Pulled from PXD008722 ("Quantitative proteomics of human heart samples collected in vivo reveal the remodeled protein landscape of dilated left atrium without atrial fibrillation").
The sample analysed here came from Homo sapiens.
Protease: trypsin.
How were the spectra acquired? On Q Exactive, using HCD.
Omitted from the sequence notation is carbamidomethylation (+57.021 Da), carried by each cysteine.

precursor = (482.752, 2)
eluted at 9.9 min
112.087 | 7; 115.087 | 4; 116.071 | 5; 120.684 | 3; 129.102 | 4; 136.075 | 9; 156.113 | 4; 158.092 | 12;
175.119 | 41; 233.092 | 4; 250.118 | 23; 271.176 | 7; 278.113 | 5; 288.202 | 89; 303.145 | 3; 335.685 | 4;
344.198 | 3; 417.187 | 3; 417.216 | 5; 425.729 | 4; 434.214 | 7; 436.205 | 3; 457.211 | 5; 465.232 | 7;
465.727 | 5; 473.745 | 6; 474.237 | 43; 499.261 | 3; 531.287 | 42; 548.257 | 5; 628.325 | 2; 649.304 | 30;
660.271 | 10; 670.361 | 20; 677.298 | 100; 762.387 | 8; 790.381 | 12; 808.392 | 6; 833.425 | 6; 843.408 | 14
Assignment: RNEYNLR, tentative or RNYENLR, doubtful
The order of two neighbouring residues is in doubt.
Neutral mass: 963.489 Da
Matched peaks (top candidate): 175.119 y1, 288.202 y2, 808.392 y6, 677.298 b5, 790.381 b6, 158.092 y1-NH3, 271.176 y2-NH3, 660.271 b5-NH3, 649.304 a5, 762.387 a6, 473.745 prec-H2O++, 474.237 prec-NH3++, 250.118 internal YN-CO, 278.113 internal YN, 112.087 imm. R-NH3, 136.075 imm. Y